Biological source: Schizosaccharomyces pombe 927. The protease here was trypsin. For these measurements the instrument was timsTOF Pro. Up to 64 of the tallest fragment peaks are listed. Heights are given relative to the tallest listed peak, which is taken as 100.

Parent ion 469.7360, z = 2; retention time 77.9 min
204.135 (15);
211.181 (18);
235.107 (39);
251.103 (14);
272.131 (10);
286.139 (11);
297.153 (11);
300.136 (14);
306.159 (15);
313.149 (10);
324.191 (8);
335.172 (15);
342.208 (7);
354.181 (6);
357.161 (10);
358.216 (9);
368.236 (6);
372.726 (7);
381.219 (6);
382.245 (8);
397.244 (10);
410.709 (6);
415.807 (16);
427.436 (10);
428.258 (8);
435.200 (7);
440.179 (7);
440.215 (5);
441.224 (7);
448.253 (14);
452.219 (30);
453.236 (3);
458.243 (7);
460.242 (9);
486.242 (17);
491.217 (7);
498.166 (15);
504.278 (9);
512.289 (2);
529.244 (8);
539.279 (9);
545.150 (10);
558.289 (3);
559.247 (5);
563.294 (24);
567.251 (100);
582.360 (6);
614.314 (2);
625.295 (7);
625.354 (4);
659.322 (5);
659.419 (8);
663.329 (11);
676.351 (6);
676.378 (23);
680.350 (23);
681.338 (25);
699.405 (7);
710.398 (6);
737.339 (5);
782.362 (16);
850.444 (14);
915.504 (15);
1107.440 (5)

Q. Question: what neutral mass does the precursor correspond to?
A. 937.457 Da, from (m/z − 1.00728) × 2.

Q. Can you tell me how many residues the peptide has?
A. Number of residues: 8.

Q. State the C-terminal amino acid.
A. Lysine, symbol K.

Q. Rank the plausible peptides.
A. DFIDLMGK
Confidence: very strong
Alternatives: -

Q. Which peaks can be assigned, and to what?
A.
| m/z | ion |
|---|---|
| 235.11 | a2 |
| 563.29 | y5 |
| 676.38 | y6 |
| 204.14 | y2 |
| 335.17 | y3 |
| 448.25 | y4 |
| 491.22 | b4 |

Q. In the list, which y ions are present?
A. y2, y3, y4, y5 and y6.

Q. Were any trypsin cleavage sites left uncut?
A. No missed cleavages.

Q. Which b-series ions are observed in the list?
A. b4.

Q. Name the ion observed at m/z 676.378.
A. m/z 676.378: y6, the last 6 residues (IDLMGK), charge 1+.